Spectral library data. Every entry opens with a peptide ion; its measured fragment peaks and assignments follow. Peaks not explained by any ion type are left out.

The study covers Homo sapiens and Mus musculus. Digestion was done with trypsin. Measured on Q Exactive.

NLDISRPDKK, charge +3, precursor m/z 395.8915
84.081 80 imm(K-NH3)
86.097 100 imm(L/I)
87.056 31 a1
88.040 32 imm(D)
101.108 5 imm(K)
112.087 3 imm(R-NH3)
129.102 80 y1-H2O
130.086 36 y1-NH3
147.113 54 y1
200.139 80 a2
211.107 6 b2-NH3
228.134 14 b2
257.197 9 y2-H2O
258.182 4 y2-NH3
275.208 45 y2
341.182 4 PDK internal
356.708 9 y6-H2O 2+
365.714 32 y6 2+
413.251 10 y7-H2O 2+
422.259 32 y7 2+
456.220 11 SRPD internal
470.765 17 y8-H2O 2+
472.253 10 DISR internal
479.770 57 y8 2+
487.287 8 y4
527.308 3 y9-H2O 2+
536.313 11 y9 2+
712.411 3 y6-H2O
730.421 13 y6
Estimated probability: 0.99

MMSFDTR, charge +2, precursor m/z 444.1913
74.061 14 imm(T)
88.040 7 imm(D)
104.053 100 imm(M)
112.087 4 imm(R-NH3)
120.081 22 imm(F)
158.092 5 y1-NH3
175.119 37 y1
235.093 45 a2
259.139 4 y2-NH3
263.087 9 b2
276.167 92 y2
391.192 5 y3
625.294 57 y5
756.334 16 y6
Estimated probability: 0.99

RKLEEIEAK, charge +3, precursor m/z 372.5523
84.045 31 imm(E-H2O)
84.081 85 imm(K-NH3)
86.097 100 imm(L/I)
101.108 4 imm(K)
102.055 28 imm(E)
112.087 4 imm(R-NH3)
129.102 85 y1-H2O
130.086 29 y1-NH3
147.113 42 y1
190.642 4 b3-H2O 2+
200.139 8 y2-H2O
201.123 6 y2-NH3
218.150 24 y2
285.202 4 b2
328.691 4 b5 2+
329.182 14 y3-H2O
347.191 5 y3
366.549 7 prec-H2O 3+
385.231 6 b6 2+
449.752 4 b7 2+
460.277 7 y4
527.330 3 b4
589.318 12 y5
656.372 11 b5
700.359 3 y6-H2O
Estimated probability: 0.99

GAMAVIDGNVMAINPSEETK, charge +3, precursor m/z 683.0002
143.118 3 AV-CO internal
147.113 4 y1
157.134 7 AI-CO internal
171.113 4 AV internal
172.071 5 GN internal
175.090 5 AM-CO internal
185.128 3 AI internal
185.165 6 VI-CO internal
203.085 12 AM internal
213.159 3 VI internal
228.134 11 IN internal
229.118 4 ID internal
232.112 2 a3
248.161 11 y2
260.106 42 b3
271.139 5 GNV internal
287.098 15 DGN internal
299.171 13 AIN internal
302.153 5 MAV internal
303.148 12 a4
331.143 46 b4
345.669 13 y6 2+
359.193 5 y3-H2O
377.203 7 y3
386.165 12 DGNV internal
400.182 7 IDGN internal
402.219 11 a5
402.690 4 y7 2+
430.212 27 b5
443.177 10 PSEE internal
488.233 2 y4-H2O
506.245 7 y4
543.297 8 b6
544.226 5 PSEET internal
575.266 2 y5-H2O
593.276 9 y5
672.322 8 y6-H2O
690.330 100 y6
786.356 4 y7-H2O
787.349 9 y7-NH3
801.394 4 a9
804.373 63 y7
811.378 2 b9-H2O
812.368 6 b9-NH3
829.389 9 b9
910.441 3 b10-H2O
911.435 6 b10-NH3
917.458 31 y8
928.451 20 b10
988.494 46 y9
1059.496 2 b11
1102.513 3 y10-NH3
1119.535 42 y10
1130.532 4 b12
1218.603 5 y11
1504.702 4 y14
Estimated probability: 0.99

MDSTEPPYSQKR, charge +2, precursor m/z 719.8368
102.056 1 imm(E)
104.053 8 imm(M)
171.077 3 ST-H2O internal
175.119 6 y1
189.087 2 ST internal
203.066 1 DS internal
213.087 2 TE-H2O internal
219.080 3 a2
231.098 3 TE internal
247.075 16 b2
300.119 6 STE-H2O internal
303.214 1 y2
316.096 2 b3-H2O
318.131 2 STE internal
334.107 7 b3
389.714 5 y6 2+
417.145 11 b4-H2O
431.273 1 y3
433.158 3 DSTE internal
435.154 3 b4
438.241 48 y7 2+
493.758 5 y8-H2O 2+
518.305 4 y4
536.205 2 a5
546.186 5 b5-H2O
564.197 4 b5
596.801 5 y10 2+
654.322 2 y11 2+
681.366 2 y5
701.359 4 PPYSQK internal
710.831 2 prec-H2O 2+
761.396 1 y6-NH3
778.422 16 y6
857.458 1 y7-H2O
858.449 3 y7-NH3
875.475 100 y7
1004.518 8 y8
1105.560 4 y9
1192.599 4 y10
1307.633 2 y11
Estimated probability: 0.99

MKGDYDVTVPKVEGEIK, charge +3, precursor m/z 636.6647
136.075 27 imm(Y)
147.112 48 y1
215.121 7 y4-NH3 2+
242.186 6 y2-H2O
260.142 14 b2
260.196 53 y2
432.190 5 b4
446.260 10 y4
447.188 5 b8-NH3 2+
450.263 46 y8 2+
451.146 17 GDYD internal
592.982 11 y16 3+
593.320 14 y16 3+ iso1
599.854 5 y11 2+
640.331 26 PKVEGE internal
674.371 22 y6
710.281 13 b6
809.345 11 b7
824.923 38 y15 2+
888.971 12 y16 2+
889.471 16 y16 2+ iso1
892.384 13 b8-H2O
899.518 100 y8
910.393 13 b8
998.589 12 y9
1009.462 11 b9
1099.632 21 y10
Estimated probability: 0.99